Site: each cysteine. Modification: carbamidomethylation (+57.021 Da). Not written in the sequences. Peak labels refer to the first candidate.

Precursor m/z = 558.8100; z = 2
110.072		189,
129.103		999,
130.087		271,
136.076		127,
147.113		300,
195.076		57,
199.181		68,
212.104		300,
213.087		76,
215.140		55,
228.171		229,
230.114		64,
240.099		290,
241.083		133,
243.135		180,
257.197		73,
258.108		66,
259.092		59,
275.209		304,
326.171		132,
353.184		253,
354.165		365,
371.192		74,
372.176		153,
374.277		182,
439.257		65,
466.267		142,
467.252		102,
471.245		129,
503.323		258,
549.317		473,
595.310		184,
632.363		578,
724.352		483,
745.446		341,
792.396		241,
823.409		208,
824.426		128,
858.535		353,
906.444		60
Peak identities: 147.11 (y1 +K); 275.21 (y2 +K); 374.28 (y3 +V); 503.32 (y4 +E); 632.36 (y5 +E); 745.45 (y6 +L); 858.54 (y7 +L); 258.11 (b2 +QE); 371.19 (b3 +L); 129.10 (y1-18); 130.09 (y1-17); 257.20 (y2-18); 240.10 (b2-18); 241.08 (b2-17); 353.18 (b3-18); 354.17 (b3-17); 466.27 (b4-18); 467.25 (b4-17); 595.31 (b5-18); 724.35 (b6-18); 230.11 (a2); 549.32 (p-18(2+)); 215.14 (EL-28 internal); 228.17 (VK internal); 243.14 (EL internal); 259.09 (EE internal); 372.18 (LEE internal); 471.25 (LEEV internal)
First choice: QELLEEVKK isolated at M+1 [fairly confident, 90%]
Modifications: none; Explained intensity: 81%; Cleavages seen: 7 of 8; Protein: Vasodilator-stimulated phosphoprotein (VASP, P50552); Protein positions: 349-357; Residues the ladder does not order: Q1-E2

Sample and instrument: The material is from Homo sapiens. Digestion of the proteins employed trypsin. Spectra were acquired by HCD fragmentation.